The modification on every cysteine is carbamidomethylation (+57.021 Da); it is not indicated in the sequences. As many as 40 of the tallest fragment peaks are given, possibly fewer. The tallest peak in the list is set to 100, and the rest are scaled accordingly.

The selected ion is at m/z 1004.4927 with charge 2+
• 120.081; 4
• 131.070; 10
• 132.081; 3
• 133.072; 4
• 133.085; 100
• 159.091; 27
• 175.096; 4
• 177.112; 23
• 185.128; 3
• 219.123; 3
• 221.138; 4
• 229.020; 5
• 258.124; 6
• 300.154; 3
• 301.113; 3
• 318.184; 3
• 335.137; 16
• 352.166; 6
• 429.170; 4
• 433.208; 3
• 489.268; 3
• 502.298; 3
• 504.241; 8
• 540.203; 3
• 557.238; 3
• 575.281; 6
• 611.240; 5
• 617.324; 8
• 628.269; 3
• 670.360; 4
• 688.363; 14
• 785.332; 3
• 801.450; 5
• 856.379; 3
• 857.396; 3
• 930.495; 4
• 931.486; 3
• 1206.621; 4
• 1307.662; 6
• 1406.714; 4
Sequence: LADFGLAIEVQGDQQAWF - 0.90
Chemical formula: C93H134N22O28 | Explained intensity: 29% | Backbone bonds with an ion: 8 of 17 | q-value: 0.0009 | Observed mass: 2006.971 Da | Cleavage: one end was not made by the enzyme
Marked peaks: 159.091 imm W; 688.363 b7; 504.241 b5; 617.324 b6; 352.166 y2; 801.450 b8; 429.170 int. QGDQ; 120.081 imm F; 930.495 b9; 670.360 b7-H2O; 185.128 b2; 300.154 b3; 301.113 int. QGD; 433.208 int. DFGL

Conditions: The biological material was derived from Homo sapiens. Proteins were proteolysed with trypsin. Spectra from Orbitrap Eclipse, fragmentation method HCD.